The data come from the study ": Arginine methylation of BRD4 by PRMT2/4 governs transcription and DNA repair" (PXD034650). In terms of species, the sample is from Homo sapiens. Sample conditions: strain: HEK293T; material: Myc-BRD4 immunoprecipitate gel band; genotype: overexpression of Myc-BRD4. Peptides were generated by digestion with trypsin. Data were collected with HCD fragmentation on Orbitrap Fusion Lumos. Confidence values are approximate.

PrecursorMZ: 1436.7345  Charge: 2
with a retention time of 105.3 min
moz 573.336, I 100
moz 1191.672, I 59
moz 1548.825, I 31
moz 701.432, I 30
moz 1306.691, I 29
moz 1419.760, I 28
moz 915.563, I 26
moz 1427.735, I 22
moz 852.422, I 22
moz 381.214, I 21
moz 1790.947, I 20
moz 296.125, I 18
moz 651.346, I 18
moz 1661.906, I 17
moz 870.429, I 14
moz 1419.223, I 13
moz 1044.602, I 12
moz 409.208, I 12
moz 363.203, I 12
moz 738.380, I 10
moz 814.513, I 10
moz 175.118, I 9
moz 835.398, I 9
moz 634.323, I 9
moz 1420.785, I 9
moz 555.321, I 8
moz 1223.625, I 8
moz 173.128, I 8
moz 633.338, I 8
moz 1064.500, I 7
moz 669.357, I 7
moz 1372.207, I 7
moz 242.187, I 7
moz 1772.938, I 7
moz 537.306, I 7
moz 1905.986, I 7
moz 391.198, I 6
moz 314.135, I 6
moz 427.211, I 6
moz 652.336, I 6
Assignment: EPSLKNSNPDEIEIDFETLKPSTLR
Chance of being right: 99%
Not ruled out: none in contention
Modified residues: none; Chemical formula: C125H202N32O45; Precursor mass error: +1.5 ppm; Explained intensity: 82%; Bond coverage: 18 of 24; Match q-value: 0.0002; Protein match: Bromodomain-containing protein 4 (BRD4, O60885); Protein positions: 641-665; Neutral mass: 2871.454 Da
Interpreted peaks: 175.12 -> y1, 242.19 -> internal LK, 296.13 -> b3-H2O, 314.14 -> b3, 409.21 -> b4-H2O, 427.21 -> b4, 537.31 -> b5-H2O, 555.32 -> b5, 573.34 -> y5, 651.35 -> b6-H2O, 652.34 -> b6-NH3, 669.36 -> b6, 701.43 -> y6, 738.38 -> b7-H2O, 814.51 -> y7, 852.42 -> b8-H2O, 870.43 -> b8, 915.56 -> y8, 1044.60 -> y9, 1064.50 -> b10-H2O, 1191.67 -> y10, 1223.63 -> y21^2, 1306.69 -> y11, 1372.21 -> y24^2, 1427.74 -> p-H2O^2, 1548.83 -> y13, 1661.91 -> y14, 1772.94 -> y15-H2O, 1790.95 -> y15, 1905.99 -> y16